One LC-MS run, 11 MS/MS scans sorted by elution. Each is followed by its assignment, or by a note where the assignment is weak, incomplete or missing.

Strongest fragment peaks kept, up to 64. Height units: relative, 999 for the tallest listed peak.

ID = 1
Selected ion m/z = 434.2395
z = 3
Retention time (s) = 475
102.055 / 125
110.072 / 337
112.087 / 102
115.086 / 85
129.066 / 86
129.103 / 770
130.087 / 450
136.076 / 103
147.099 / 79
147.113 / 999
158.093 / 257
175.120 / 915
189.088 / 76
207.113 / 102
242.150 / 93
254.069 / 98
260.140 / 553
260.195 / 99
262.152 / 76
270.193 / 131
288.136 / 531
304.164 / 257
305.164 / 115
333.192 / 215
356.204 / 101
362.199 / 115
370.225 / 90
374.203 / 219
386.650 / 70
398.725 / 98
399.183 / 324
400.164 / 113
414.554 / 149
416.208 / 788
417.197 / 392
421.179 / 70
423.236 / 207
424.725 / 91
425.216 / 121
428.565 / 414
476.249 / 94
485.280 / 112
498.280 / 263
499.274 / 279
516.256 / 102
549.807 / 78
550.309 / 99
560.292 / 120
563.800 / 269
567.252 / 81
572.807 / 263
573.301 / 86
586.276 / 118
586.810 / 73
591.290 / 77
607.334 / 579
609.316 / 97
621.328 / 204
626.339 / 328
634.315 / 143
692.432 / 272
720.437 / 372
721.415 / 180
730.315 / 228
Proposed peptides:
  RILRAEEEER (0.90)
Chemical formula: C53H93N19O19
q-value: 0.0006
Species: Nitratidesulfovibrio vulgaris
Neutral mass: 1299.697 Da
Ions assigned:
102.055: immonium E
112.087: immonium R-NH3
158.093: y1-NH3
175.120: y1
270.193: b2
304.164: y2
428.565: precursor-NH3^3+
499.274: b8^2+
516.256: y8^2+
563.800: b9^2+
572.807: y9^2+

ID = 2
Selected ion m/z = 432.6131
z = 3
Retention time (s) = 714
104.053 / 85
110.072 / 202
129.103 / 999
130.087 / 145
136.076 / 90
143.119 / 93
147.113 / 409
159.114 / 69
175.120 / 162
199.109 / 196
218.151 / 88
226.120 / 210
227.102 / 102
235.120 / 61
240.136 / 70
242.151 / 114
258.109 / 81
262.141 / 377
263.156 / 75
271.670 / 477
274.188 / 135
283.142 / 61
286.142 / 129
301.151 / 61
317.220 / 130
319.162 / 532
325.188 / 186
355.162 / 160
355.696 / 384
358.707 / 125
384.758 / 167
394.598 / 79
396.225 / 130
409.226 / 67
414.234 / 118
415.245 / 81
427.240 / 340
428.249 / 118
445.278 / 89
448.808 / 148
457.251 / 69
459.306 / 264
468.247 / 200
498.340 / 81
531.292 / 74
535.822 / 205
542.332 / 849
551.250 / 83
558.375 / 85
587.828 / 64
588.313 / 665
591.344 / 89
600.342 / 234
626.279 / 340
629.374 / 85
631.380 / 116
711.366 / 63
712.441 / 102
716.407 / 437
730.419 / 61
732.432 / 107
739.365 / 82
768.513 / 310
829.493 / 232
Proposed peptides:
  GGSVVKPLVGVKR (0.90)
Chemical formula: C58H106N18O15
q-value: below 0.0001
Species: Nitratidesulfovibrio vulgaris
Neutral mass: 1294.817 Da
Ions assigned:
175.120: y1
283.142: b4-H2O
301.151: b4
384.758: y7^2+
394.598: y11^3+
448.808: y8^2+
459.306: y4
498.340: y9^2+
558.375: y5
768.513: y7
Probable co-eluting peptide: QAEKEGLPQVAK/3 at m/z 433.24, with y1 147.113, y2 218.151, y3 317.220, y4 445.278, y5 542.332, y7 712.441

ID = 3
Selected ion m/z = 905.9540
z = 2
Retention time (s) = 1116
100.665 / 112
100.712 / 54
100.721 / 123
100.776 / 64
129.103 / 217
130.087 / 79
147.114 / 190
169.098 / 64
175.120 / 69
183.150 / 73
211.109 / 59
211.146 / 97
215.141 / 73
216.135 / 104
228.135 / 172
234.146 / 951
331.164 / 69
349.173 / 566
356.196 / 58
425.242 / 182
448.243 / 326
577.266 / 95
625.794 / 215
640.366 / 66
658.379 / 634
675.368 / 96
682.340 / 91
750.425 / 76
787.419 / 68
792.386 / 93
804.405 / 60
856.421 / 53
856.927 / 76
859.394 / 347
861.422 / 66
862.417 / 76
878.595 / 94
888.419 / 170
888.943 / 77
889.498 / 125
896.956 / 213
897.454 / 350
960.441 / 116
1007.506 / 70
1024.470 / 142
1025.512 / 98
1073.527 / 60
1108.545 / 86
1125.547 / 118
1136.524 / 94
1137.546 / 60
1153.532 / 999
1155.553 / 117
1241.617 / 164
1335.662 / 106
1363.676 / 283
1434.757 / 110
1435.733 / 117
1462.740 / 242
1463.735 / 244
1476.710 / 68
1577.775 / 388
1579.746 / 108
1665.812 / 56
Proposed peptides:
  VQQYREGYEPLVDSK (0.99)
Chemical formula: C80H123N21O27
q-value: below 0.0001
Species: Nitratidesulfovibrio vulgaris
Neutral mass: 1809.893 Da
Ions assigned:
129.103: y1-H2O
130.087: y1-NH3
147.114: y1
183.150: int(PL-CO)
211.109: b2-NH3
211.146: int(PL)
216.135: y2-H2O
228.135: b2
234.146: y2
331.164: y3-H2O
349.173: y3
356.196: b3
425.242: int(PLVD)
448.243: y4
577.266: b9^2+
625.794: b10^2+
640.366: y6-H2O
658.379: y6
675.368: b5
682.340: b11^2+
787.419: y7
792.386: y13^2+
804.405: b6
856.421: y14^2+
856.927: y14^2+ 13C
861.422: b7
896.956: precursor-H2O^2+
897.454: precursor-NH3^2+
1007.506: y9
1153.532: b9
1363.676: b11
1462.740: b12
1463.735: b12 13C
1577.775: b13

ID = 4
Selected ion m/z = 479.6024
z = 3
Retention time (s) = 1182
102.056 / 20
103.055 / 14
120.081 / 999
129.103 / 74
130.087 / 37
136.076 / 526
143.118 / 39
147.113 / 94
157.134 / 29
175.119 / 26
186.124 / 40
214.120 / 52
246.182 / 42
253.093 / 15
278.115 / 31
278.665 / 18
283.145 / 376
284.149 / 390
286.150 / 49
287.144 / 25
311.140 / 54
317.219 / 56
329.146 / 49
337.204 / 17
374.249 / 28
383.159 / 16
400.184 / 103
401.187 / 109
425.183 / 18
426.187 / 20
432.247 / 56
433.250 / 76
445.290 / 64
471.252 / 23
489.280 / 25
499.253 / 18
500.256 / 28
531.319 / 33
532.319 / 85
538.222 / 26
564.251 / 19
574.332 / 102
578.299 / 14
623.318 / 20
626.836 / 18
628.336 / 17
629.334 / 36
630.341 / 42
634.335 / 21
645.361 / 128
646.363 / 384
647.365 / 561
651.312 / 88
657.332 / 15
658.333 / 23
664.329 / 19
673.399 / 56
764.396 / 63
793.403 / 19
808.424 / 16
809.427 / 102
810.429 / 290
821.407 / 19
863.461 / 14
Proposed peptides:
  GIDHDIIVEAAKR (0.90)
Chemical formula: C62H105N19O20
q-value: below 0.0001
Species: Nitratidesulfovibrio vulgaris
Neutral mass: 1435.785 Da
Ions assigned:
102.056: immonium E
143.118: a2
175.119: y1
278.665: y5-H2O^2+
337.204: y6^2+
374.249: y3
445.290: y4
538.222: b5
574.332: y5
623.318: a6
651.312: b6
673.399: y6
764.396: b7
863.461: b8
Probable co-eluting peptide: FYNVDAVK/2 at m/z 478.25, with y1 147.113, y2 246.182, b2 311.140, y3 317.219, b3 425.183, y4 432.247, y6 645.361, y7 808.424

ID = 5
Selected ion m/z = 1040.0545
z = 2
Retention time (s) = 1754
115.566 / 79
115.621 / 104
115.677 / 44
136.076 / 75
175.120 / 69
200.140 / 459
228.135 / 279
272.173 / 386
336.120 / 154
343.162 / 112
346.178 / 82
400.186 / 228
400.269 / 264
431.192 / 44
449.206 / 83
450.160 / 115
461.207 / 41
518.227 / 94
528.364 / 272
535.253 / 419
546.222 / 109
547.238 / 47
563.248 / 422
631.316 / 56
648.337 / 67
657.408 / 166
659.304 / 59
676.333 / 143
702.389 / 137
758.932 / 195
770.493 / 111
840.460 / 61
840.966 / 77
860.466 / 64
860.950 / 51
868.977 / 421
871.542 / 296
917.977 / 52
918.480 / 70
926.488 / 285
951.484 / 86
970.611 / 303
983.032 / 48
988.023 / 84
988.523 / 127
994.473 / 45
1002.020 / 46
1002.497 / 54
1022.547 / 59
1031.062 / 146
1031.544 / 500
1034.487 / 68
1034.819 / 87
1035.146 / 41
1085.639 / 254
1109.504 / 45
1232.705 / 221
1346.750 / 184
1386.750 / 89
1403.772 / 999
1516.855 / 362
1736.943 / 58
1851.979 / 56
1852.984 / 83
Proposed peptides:
  NIDGYIGNFDVTLEKKPR (0.99)
Chemical formula: C93H147N25O29
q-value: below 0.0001
Species: Methanococcus maripaludis
Neutral mass: 2078.094 Da
Ions assigned:
136.076: immonium Y
175.120: y1
200.140: a2
228.135: b2
272.173: y2
336.120: int(DGY)
343.162: b3
400.186: b4
400.269: y3
449.206: int(IDGY)
528.364: y4
535.253: a5
546.222: b5-NH3
563.248: b5
648.337: a6
657.408: y5
659.304: b6-NH3
676.333: b6
702.389: y12^2+
758.932: y13^2+
770.493: y6
840.460: y14^2+
840.966: y14^2+ 13C
860.466: y15-NH3^2+
868.977: y15^2+
871.542: y7
917.977: y16-NH3^2+
918.480: y16-NH3^2+ 13C
926.488: y16^2+
970.611: y8
983.032: y17^2+
994.473: b9
1031.544: precursor-NH3^2+
1085.639: y9
1109.504: b10
1232.705: y10
1346.750: y11
1386.750: y12-NH3
1403.772: y12
1516.855: y13
1736.943: y15
1851.979: y16
1852.984: y16 13C

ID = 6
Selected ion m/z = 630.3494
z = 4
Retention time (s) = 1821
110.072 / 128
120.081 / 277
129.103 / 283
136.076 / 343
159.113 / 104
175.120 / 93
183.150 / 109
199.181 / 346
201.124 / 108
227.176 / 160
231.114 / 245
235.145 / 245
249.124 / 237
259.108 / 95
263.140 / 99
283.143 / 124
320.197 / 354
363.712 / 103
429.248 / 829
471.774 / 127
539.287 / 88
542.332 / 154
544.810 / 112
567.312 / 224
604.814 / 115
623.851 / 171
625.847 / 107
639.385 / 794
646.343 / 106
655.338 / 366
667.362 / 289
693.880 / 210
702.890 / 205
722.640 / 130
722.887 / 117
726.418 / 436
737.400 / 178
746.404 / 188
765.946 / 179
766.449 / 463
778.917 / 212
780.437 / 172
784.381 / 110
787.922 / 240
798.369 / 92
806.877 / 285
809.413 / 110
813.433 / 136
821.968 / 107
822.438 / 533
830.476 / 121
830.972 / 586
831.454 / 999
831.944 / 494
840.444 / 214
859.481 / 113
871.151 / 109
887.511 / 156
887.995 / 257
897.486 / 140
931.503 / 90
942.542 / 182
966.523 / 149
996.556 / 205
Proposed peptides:
  EGGRDVGLIVHLSASTSLSPLPNAK (0.99)
Chemical formula: C109H184N32O36
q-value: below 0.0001
Species: Nitratidesulfovibrio vulgaris
Neutral mass: 2517.368 Da
Ions assigned:
110.072: immonium H
129.103: y1-H2O
201.124: y2-NH3
283.143: int(PNA)
320.197: y6^2+
363.712: y7^2+
429.248: y4
542.332: y5
567.312: b11^2+
623.851: b12^2+
625.847: precursor-H2O^4+
639.385: y6
667.362: b13^2+
693.880: b14-H2O^2+
702.890: b14^2+
726.418: y7
737.400: b15-H2O^2+
746.404: b15^2+
787.922: b16-H2O^2+
840.444: b17^2+
859.481: y17-NH3^2+
897.486: b9
931.503: b19-H2O^2+
996.556: b10

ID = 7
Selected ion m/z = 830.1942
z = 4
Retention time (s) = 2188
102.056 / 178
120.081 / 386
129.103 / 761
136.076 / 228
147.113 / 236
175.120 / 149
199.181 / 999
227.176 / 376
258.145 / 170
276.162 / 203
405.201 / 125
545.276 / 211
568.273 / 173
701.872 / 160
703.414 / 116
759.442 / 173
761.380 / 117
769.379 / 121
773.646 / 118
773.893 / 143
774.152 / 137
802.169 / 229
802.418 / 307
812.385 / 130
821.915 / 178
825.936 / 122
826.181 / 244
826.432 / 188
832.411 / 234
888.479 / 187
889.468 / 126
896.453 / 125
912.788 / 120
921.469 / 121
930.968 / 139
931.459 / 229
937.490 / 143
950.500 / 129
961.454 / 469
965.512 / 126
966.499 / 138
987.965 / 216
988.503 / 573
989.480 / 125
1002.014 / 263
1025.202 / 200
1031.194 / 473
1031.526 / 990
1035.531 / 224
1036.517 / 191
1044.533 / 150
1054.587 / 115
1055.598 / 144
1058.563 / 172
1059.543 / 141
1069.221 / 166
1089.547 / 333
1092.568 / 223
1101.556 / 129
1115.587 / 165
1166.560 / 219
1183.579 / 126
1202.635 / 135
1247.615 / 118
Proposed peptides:
  IIENLNKKYNLNADTEELIKEAENIEEK (0.90)
Chemical formula: C144H237N37O52
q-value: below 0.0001
Species: Methanococcus maripaludis
Neutral mass: 3316.748 Da
Ions assigned:
102.056: immonium E
129.103: y1-H2O
136.076: immonium Y
147.113: y1
199.181: a2
227.176: b2
258.145: y2-H2O
276.162: y2
405.201: y3
545.276: y9^2+
761.380: y6
773.646: y26^4+
773.893: y26^4+ 13C
825.936: precursor-NH3^4+
826.181: precursor-NH3^4+ 13C
826.432: precursor-NH3^4+ 13C2
832.411: y7
930.968: y16^2+
937.490: b16^2+
961.454: y8
1002.014: b17^2+
1031.194: y26^3+
1031.526: y26^3+ 13C
1035.531: y18-H2O^2+
1044.533: y18^2+
1058.563: b18^2+
1089.547: y9
1101.556: y19^2+
1202.635: y10

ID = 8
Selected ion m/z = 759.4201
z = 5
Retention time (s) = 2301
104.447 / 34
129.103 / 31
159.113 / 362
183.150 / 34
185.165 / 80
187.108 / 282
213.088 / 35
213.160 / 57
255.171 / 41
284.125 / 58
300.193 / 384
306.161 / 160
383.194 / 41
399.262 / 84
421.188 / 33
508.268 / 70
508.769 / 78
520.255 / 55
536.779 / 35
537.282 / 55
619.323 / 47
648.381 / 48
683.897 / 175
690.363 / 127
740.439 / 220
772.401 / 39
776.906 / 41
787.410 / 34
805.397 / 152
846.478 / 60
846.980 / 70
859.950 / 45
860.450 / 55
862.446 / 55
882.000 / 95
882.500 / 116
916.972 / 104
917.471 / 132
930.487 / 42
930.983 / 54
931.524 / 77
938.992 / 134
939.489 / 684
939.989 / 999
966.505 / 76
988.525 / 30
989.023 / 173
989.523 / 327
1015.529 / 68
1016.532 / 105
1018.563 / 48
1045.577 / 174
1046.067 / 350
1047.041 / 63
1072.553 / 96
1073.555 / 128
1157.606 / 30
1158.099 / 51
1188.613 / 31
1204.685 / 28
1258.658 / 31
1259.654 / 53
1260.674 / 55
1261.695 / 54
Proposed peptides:
  ALRDRLESGLLAAIPDAVVNGDTANRLPNTSNIAFK (0.60)
Neutral mass: 3792.064 Da
Ions assigned:
129.103: y1-H2O
648.381: b12^2+
683.897: b13^2+
740.439: b14^2+
846.478: b16^2+
846.980: b16^2+ 13C
859.950: y16^2+
860.450: y16^2+ 13C
882.000: b17^2+
882.500: b17^2+ 13C
916.972: y17^2+
917.471: y17^2+ 13C
966.505: y18^2+
1157.606: y22^2+
1158.099: y22^2+ 13C
1258.658: b25-NH3^2+
Probable co-eluting peptide: SVIVPLDHGVSVGPIDGLVDMR/3 at m/z 759.08, with b2 187.108, b3 300.193, y2 306.161, b4 399.262, y3 421.188, y4 520.255, y6 690.363, y7 805.397, y9 1015.529, y10 1072.553

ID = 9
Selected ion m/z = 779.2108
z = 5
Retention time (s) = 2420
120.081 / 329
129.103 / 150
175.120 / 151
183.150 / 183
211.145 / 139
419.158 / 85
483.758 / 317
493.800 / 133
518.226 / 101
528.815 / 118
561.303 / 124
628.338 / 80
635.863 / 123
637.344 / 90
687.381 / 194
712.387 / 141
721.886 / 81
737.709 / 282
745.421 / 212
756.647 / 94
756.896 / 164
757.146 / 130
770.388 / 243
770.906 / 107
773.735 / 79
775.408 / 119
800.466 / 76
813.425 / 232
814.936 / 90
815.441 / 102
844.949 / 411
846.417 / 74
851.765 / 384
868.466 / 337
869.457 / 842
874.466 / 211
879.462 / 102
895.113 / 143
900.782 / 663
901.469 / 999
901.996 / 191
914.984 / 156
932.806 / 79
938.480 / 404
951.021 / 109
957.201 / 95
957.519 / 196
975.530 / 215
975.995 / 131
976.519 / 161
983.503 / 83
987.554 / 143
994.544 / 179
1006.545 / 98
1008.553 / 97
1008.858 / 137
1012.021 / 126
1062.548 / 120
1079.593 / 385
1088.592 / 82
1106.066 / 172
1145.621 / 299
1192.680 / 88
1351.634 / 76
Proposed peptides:
  ALVEHGYVPIIFDNLSTGHAESVGDVDLVRGDLLDR (0.99)
Chemical formula: C172H271N47O56
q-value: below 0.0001
Species: Nitratidesulfovibrio vulgaris
Neutral mass: 3891.018 Da
Ions assigned:
120.081: immonium F
175.120: y1
183.150: int(PI-CO)
211.145: int(PI)
483.758: b9^2+
528.815: y9^2+
635.863: y11^2+
721.886: y13^2+
737.709: y21^3+
770.388: b7
775.408: y22^3+
813.425: y23^3+
814.936: y15^2+
815.441: y15^2+ 13C
851.765: y24^3+
869.457: b8
879.462: y16^2+
900.782: y25^3+
914.984: y17^2+
938.480: y26^3+
983.503: y18^2+
1012.021: y19^2+
1062.548: y20^2+
1079.593: b10
1106.066: y21^2+
1192.680: b11

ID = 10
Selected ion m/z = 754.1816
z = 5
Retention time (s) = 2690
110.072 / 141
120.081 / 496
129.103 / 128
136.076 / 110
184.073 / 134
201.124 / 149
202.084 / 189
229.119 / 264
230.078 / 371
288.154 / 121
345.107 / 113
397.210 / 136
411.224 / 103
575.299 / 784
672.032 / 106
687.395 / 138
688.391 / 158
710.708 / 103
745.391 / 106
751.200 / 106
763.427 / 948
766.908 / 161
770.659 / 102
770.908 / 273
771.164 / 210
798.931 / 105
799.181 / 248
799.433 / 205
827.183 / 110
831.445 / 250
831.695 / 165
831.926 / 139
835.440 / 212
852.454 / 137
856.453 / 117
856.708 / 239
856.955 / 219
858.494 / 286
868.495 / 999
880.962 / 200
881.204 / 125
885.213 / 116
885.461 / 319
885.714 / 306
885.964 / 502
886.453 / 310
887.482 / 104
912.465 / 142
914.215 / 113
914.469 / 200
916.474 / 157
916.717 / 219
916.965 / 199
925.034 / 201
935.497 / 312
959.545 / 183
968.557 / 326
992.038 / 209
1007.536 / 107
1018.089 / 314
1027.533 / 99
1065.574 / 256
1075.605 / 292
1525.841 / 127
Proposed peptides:
  NDDTEIYRPSDIAFFLVTHAHIDHTGLLPAMTR (0.90)
Chemical formula: C168H256N46O51S
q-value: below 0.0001
Species: Nitratidesulfovibrio vulgaris
Neutral mass: 3765.872 Da
Ions assigned:
110.072: immonium H
120.081: immonium F
136.076: immonium Y
202.084: a2
230.078: b2
288.154: y5^2+
345.107: b3
575.299: y5
688.391: y6
766.908: y14^2+
835.440: y15^2+
858.494: y8
885.964: y16^2+
935.497: y17^2+
959.545: y9
992.038: y18^2+
1065.574: y19^2+

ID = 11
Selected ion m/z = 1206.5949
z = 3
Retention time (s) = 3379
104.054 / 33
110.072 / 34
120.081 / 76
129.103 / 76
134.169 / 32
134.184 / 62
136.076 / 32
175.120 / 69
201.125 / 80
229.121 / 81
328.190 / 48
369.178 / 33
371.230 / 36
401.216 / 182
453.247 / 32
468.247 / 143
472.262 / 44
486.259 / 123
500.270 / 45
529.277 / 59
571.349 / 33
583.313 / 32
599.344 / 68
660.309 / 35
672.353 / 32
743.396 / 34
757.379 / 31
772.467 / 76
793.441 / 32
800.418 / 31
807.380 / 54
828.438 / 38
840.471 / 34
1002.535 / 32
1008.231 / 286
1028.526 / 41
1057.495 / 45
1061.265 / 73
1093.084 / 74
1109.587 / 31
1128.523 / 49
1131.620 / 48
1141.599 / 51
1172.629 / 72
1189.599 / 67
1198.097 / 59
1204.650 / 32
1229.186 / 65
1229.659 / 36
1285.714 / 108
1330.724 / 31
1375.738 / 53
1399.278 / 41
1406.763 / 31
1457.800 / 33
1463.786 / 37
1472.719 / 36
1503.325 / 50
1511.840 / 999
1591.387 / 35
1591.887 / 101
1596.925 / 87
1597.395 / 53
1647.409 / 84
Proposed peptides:
  ISAESLAAGIDIPETAIAAFYAENAASYFMQPER (0.90)
Chemical formula: C162H245N39O53S
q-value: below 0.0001
Species: Nitratidesulfovibrio vulgaris
Neutral mass: 3616.763 Da
Ions assigned:
104.054: immonium M
120.081: immonium F
136.076: immonium Y
175.120: y1
201.125: b2
401.216: y3
529.277: y4
583.313: b6-H2O
660.309: y5
672.353: b7
743.396: b8
800.418: b9
807.380: y6
1028.526: b11
1057.495: y8
1128.523: y9
1141.599: b12

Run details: Organisms in this study: Nitratidesulfovibrio vulgaris str. Hildenborough and Methanococcus maripaludis S2. Sample conditions: material: whole cells; medium: CCMA medium, anaerobic, 37 °C; time: stationary phase. Digestion enzyme: trypsin. Instrument = Orbitrap Exploris 480; fragmentation = HCD.